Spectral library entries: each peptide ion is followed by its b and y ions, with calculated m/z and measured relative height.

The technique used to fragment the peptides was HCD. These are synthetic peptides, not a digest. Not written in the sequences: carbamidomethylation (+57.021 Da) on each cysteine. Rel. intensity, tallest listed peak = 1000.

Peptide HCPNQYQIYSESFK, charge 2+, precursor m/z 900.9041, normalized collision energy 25
147.113(40) = y1
294.181(40) = y2
298.097(1000) = b2
381.213(70) = y3
509.193(10) = b4
510.256(20) = y4
521.232(20) = b8^2+
597.288(60) = y5
637.251(30) = b5
752.359(50) = y12^2+
760.351(70) = y6
800.314(30) = b6
832.375(290) = y13^2+
873.435(40) = y7
928.373(30) = b7
1001.494(30) = y8
1041.457(60) = b8
1164.557(40) = y9
1204.520(30) = b9
1291.552(10) = b10
1292.616(20) = y10
1420.595(20) = b11
1503.711(590) = y12
1507.627(20) = b12
1654.695(10) = b13
1663.742(40) = y13

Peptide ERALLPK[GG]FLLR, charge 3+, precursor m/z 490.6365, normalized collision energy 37
175.119(310) = y1
286.151(70) = b2
288.203(190) = y2
357.188(160) = b3
401.287(330) = y3
444.277(530) = y6^2+
470.272(840) = b4
548.355(1000) = y4
557.361(10) = y8^2+
583.356(860) = b5
680.409(20) = b6
790.493(250) = y5
887.546(300) = y6
922.547(20) = b7

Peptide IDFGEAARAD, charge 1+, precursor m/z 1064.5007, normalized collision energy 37
229.118(160) = b2
361.183(80) = y3
376.187(40) = b3
432.220(70) = y4
433.208(40) = b4
503.257(260) = y5
562.251(70) = b5
633.288(60) = b6
689.321(40) = y7
704.325(40) = b7
836.390(1000) = y8
860.426(150) = b8
951.417(30) = y9

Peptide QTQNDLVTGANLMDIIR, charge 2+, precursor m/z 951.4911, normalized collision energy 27
175.119(100) = y1
230.114(60) = b2
288.203(70) = y2
358.172(50) = b3
401.287(80) = y3
472.215(30) = b4
516.314(120) = y4
587.242(70) = b5
647.354(100) = y5
700.326(90) = b6
760.439(70) = y6
799.394(110) = b7
836.938(70) = y15^2+
874.482(190) = y7
887.462(20) = y16^2+
900.442(40) = b8
945.519(110) = y8
957.464(10) = b9
1002.540(490) = y9
1028.501(20) = b10
1103.588(1000) = y10
1142.544(10) = b11
1202.656(410) = y11
1255.628(10) = b12
1315.740(140) = y12
1430.767(60) = y13
1544.810(60) = y14

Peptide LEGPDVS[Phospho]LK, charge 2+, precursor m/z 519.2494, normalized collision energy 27
147.113(40) = y1
243.134(790) = b2
260.197(40) = y2
300.155(110) = b3
369.675(60) = y6^2+
398.186(110) = y7^2+
427.195(100) = y3
462.707(20) = y8^2+
512.235(10) = b5
526.264(40) = y4
611.304(10) = b6
738.343(120) = y6
795.365(1000) = y7
924.407(130) = y8

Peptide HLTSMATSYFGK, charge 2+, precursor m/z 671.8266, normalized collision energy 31
147.113(70) = y1
204.134(240) = y2
251.150(1000) = b2
351.203(220) = y3
352.198(90) = b3
439.230(20) = b4
514.266(100) = y4
570.270(30) = b5
601.298(100) = y5
641.308(50) = b6
702.346(80) = y6
742.355(30) = b7
773.383(90) = y7
829.387(50) = b8
904.423(50) = y8
991.455(130) = y9
992.451(80) = b9
1092.503(590) = y10
1139.519(30) = b10
1196.541(20) = b11
1205.587(160) = y11

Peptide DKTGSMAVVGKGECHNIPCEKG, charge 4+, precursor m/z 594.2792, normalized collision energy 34
173.092(120) = b3^2+
204.134(200) = y2
244.129(230) = b2
295.634(50) = y5^2+
333.177(70) = y3
345.177(70) = b3
346.158(40) = b7^2+
445.226(20) = b9^2+
489.230(60) = b5
493.208(110) = y4
519.910(40) = b15^3+
528.913(40) = y14^3+
557.924(70) = b16^3+
566.295(30) = b12^2+
590.260(1000) = y5
620.271(90) = b6
650.774(90) = y11^2+
677.313(40) = y19^3+
691.308(240) = b7
703.344(150) = y6
714.822(160) = y12^2+
743.332(340) = y13^2+
790.376(190) = b8
792.867(270) = y14^2+
817.387(70) = y7
836.383(40) = b16^2+
842.401(130) = y15^2+
877.919(130) = y16^2+
889.445(90) = b9
943.440(60) = y17^2+
954.446(40) = y8
1300.541(40) = y11

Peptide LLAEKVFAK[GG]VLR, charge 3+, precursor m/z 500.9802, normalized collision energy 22
175.119(10) = y1
227.175(190) = b2
288.203(10) = y2
298.213(10) = b3
350.727(10) = y5^2+
387.271(20) = y3
537.843(30) = y8^2+
557.835(10) = b9^2+
602.364(60) = y9^2+
637.883(1000) = y10^2+
694.425(170) = y11^2+
847.515(10) = y6